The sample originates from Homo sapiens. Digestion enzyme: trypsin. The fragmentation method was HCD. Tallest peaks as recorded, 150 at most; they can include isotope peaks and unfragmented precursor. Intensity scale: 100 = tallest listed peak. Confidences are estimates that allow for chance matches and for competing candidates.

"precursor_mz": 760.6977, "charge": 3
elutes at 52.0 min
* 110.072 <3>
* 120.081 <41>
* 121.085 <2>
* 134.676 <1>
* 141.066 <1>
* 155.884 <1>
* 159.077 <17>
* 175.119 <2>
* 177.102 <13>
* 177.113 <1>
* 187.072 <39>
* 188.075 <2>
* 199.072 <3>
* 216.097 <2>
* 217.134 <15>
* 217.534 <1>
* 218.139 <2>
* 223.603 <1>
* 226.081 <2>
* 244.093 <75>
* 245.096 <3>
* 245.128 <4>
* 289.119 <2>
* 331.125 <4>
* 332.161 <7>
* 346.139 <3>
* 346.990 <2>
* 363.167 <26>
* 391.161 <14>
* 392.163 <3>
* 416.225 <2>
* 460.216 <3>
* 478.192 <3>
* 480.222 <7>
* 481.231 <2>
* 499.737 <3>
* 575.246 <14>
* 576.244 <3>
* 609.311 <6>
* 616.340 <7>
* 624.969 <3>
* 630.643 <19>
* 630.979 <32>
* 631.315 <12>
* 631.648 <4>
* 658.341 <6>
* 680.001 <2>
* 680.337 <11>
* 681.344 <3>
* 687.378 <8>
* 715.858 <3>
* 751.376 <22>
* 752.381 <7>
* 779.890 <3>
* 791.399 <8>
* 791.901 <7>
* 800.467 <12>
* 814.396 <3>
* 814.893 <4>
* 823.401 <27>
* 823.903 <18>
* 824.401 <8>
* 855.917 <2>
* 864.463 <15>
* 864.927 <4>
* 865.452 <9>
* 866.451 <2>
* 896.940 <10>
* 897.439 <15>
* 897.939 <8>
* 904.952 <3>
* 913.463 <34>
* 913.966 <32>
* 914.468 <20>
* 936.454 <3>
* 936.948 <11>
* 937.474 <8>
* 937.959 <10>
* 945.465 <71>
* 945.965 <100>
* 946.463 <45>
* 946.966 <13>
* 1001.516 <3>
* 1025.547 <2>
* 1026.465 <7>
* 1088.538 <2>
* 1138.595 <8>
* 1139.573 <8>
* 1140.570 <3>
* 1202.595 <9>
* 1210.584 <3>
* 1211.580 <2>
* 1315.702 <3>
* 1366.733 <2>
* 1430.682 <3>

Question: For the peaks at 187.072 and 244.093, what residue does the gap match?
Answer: With a residue mass of 57.021, glycine (G) matches the gap of 57.021.

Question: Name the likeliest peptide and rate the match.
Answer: DAGFPFSQDINSHLASLSM(+15.99)AR - confident

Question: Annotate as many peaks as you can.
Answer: 110.072 immonium H; 120.081 immonium F; 121.085 immonium F M+1; 159.077 a(2); 175.119 y(1); 187.072 b(2); 188.075 b(2) M+1; 216.097 a(3); 217.134 FP-CO internal; 218.139 FP-CO internal M+1; 226.081 b(3)-H2O; 244.093 b(3); 245.096 b(3) M+1; 245.128 FP internal; 331.125 SQD internal; 332.161 y(6)-NH3++; 363.167 a(4); 391.161 b(4); 392.163 b(4) M+1; 416.225 y(4)-CH4SO; 460.216 PFSQ internal; 478.192 FSQD internal; 480.222 y(4); 575.246 PFSQD internal; 576.244 PFSQD internal M+1; 616.340 y(6)-CH4SO; 658.341 y(12)++; 680.337 y(6); 681.344 y(6) M+1; 687.378 y(7)-CH4SO; 715.858 y(13)++; 751.376 y(7); 752.381 y(7) M+1; 779.890 y(14)++; 791.399 y(15)-CH4SO++; 791.901 y(15)-CH4SO++ M+1; 800.467 y(8)-CH4SO; 814.396 y(15)-H2O++; 814.893 y(15)-H2O++ M+1; 823.401 y(15)++; 823.903 y(15)++ M+1; 824.401 y(15)++ M+2; 864.463 y(8); 896.940 y(16)++; 897.439 y(16)++ M+1; 897.939 y(16)++ M+2; 913.463 y(17)-CH4SO++; 913.966 y(17)-CH4SO++ M+1; 914.468 y(17)-CH4SO++ M+2; 936.454 y(17)-H2O++; 936.948 y(17)-NH3++; 945.465 y(17)++; 945.965 y(17)++ M+1; 946.463 y(17)++ M+2; 946.966 y(17)++ M+3; 1001.516 y(9); 1088.538 y(10); 1138.595 y(11)-CH4SO; 1202.595 y(11); 1315.702 y(12); 1430.682 y(13)

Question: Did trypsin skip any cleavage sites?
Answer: It has none.

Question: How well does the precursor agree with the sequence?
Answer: Computed m/z 760.6953, giving +3.2 ppm error.

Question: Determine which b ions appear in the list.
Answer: b2, b3 and b4.

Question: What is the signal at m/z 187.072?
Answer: The peak at m/z 187.072 is b(2): the first 2 residues (DA), charge 1+.